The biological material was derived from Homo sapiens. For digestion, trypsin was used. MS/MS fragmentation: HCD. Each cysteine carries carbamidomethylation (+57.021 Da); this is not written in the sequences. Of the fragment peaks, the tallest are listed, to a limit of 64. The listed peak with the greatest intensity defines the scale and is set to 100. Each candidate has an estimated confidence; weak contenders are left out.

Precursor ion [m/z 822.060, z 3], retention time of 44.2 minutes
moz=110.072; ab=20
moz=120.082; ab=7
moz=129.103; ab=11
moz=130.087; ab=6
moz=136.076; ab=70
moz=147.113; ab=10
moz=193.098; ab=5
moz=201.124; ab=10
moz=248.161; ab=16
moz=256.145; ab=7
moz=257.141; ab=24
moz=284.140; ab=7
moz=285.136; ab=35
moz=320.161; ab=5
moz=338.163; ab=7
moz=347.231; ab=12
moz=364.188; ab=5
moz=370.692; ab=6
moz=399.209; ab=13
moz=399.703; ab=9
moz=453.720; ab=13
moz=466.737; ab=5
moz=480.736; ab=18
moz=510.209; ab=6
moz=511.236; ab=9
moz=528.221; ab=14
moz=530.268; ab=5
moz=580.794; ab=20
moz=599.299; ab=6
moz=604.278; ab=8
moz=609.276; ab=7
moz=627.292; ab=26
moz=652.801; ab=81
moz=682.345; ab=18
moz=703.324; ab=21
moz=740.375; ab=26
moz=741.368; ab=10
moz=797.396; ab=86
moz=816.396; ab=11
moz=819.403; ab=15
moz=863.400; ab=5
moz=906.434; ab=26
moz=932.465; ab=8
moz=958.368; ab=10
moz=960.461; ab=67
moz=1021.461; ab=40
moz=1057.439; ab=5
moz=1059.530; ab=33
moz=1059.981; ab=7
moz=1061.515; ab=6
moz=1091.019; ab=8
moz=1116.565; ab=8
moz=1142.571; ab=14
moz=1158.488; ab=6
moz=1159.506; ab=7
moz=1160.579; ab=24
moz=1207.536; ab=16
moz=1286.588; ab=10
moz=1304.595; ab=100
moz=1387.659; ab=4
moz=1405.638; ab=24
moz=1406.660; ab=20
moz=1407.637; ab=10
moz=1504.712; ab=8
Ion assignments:
147.11,y_1+
248.16,y_2+
347.23,y_3+
682.35,y_6+
819.40,y_7+
906.43,y_8+
453.72,y_8++
1021.46,y_9+
511.24,y_9++
1207.54,y_10+
604.28,y_10++
1304.60,y_11+
652.80,y_11++
1405.64,y_12+
703.32,y_12++
1504.71,y_13+
285.14,b_2+
528.22,b_5+
627.29,b_6+
740.38,b_7+
370.69,b_7++
797.40,b_8+
960.46,b_9+
480.74,b_9++
1059.53,b_10+
530.27,b_10++
1160.58,b_11+
580.79,b_11++
129.10,y_1-H2O+
130.09,y_1-NH3+
1286.59,y_11-H2O+
338.16,b_3-H2O+
510.21,b_5-H2O+
609.28,b_6-H2O+
1142.57,b_11-H2O+
257.14,a_2+
599.30,a_6+
932.47,a_9+
201.12,int(VT)
256.15,int(PW-CO)
284.14,int(PW)
320.16,int(GYV)
364.19,int(YVT)
110.07,immonium H
120.08,immonium F
136.08,immonium Y
Candidate sequences:
* HFAGDVLGYVTPWN[Deamidated]SHGYDVTK (confident)
Calculated mass: 2463.1495 Da | Explained intensity: 87% | Protein: Chitinase domain-containing protein 1 (CHID1, Q9BWS9) | Protein positions: 76-97 | Observed mass: 2463.158 Da